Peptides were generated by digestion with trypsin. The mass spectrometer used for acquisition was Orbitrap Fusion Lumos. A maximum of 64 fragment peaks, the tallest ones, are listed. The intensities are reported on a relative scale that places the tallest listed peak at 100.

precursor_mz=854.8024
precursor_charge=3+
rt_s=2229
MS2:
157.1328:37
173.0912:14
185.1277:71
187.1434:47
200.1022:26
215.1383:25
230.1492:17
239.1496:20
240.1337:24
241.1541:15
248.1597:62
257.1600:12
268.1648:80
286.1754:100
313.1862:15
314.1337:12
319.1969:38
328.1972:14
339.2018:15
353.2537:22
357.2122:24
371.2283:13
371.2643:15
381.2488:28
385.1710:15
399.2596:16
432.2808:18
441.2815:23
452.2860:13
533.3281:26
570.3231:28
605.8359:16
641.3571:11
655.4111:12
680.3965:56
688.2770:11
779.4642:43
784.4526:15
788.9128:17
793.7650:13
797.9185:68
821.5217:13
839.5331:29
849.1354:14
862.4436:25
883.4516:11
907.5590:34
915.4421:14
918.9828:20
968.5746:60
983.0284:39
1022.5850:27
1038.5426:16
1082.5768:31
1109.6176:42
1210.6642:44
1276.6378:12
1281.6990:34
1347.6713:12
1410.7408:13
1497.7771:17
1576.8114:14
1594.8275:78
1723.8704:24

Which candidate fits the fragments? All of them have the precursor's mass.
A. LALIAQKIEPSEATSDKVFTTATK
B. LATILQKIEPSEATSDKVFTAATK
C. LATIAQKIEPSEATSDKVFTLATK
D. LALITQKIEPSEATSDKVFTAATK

LATIAQKIEPSEATSDKVFTLATK, listed as C. The matched b and y ions number 3 for A, 6 for B, 27 for C and 3 for D.

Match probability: 99%
Peak labels: a2 = 157.13, internal-AT = 173.09, b2 = 185.13, internal-TI-CO = 187.14, internal-AQ = 200.10, internal-TI = 215.14, y2-H2O = 230.15, y2 = 248.16, internal-QK = 257.16, b3-H2O = 268.16, b3 = 286.18, internal-IAQ = 313.19, internal-EPS = 314.13, y3 = 319.20, internal-AQK = 328.20, internal-ATIA = 357.21, internal-KIE = 371.23, a4 = 371.26, b4-H2O = 381.25, internal-PSEA = 385.17, b4 = 399.26, y4 = 432.28, internal-IAQK = 441.28, b5-H2O = 452.29, y5 = 533.33, y11++ = 605.84, b12++ = 641.36, y6 = 680.40, y7 = 779.46, y15-H2O++ = 788.91, y15++ = 797.92, b8-H2O = 821.52, b8 = 839.53, parent-NH3+++ = 849.14, y16++ = 862.44, y8 = 907.56, y17++ = 918.98, b9 = 968.57, y18++ = 983.03, y9 = 1022.59, y19-NH3++ = 1038.54, y20++ = 1082.58, y10 = 1109.62, y11 = 1210.66, b12 = 1281.70, y13 = 1410.74, y14 = 1497.78, y15-H2O = 1576.81, y15 = 1594.83, y16 = 1723.87